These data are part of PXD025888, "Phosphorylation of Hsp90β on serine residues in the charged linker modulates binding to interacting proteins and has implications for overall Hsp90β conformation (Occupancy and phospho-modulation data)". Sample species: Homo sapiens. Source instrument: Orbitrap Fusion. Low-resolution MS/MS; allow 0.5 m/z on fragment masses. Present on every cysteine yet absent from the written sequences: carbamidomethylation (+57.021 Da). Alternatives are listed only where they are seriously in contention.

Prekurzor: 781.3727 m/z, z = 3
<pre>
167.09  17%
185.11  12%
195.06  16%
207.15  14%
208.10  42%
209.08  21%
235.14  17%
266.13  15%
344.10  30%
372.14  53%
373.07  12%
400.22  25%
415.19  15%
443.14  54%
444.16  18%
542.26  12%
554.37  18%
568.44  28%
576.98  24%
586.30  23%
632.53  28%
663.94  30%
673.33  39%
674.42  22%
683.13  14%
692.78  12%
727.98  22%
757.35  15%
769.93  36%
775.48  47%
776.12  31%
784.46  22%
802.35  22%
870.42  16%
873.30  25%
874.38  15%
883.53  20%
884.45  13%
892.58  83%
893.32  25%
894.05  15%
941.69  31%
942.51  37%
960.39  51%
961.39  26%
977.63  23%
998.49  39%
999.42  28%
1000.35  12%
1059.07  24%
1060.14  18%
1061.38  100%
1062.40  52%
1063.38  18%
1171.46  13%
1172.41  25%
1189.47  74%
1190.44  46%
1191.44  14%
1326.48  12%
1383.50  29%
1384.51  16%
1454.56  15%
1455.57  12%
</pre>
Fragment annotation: 167.09 y1-H2O, 185.11 y1, 195.06 b3²⁺, 208.10 b2-H2O, 400.22 y4, 443.14 y12³⁺ or b4-NH3, 542.26 b5-NH3, 568.44 b11-H2O²⁺, 586.30 y5, 663.94 y12²⁺, 673.33 y6, 674.42 y6 isotope, 692.78 y13²⁺, 727.98 y14²⁺, 757.35 b7-H2O, 784.46 y15²⁺, 802.35 y7, 873.30 y8, 874.38 y8 isotope, 883.53 y17-H2O²⁺, 892.58 y17²⁺, 941.69 y18²⁺, 960.39 y9, 961.39 y9 isotope, 977.63 y19²⁺, 998.49 b10-H2O, 1059.07 y20²⁺, 1061.38 y10, 1062.40 y10 isotope, 1171.46 y11-H2O, 1172.41 y11-NH3, 1189.47 y11, 1190.44 y11 isotope, 1326.48 y12, 1383.50 y13, 1384.51 y13 isotope, 1454.56 y14, 1455.57 y14 isotope
Proposed peptide: QPYAVSELAGHQTSAESWGTGR[Label:13C(6)15N(4)] - confident, 99%
Mods: a heavy SILAC label on R22
Error: +0.0 ppm
Bond coverage: 17 of 21
Source protein: Large ribosomal subunit protein uL4 (RPL4, P36578)
Observed mass: 2341.096 Da
Order taken from the database: Q1-P2, S6-E7, G19-G21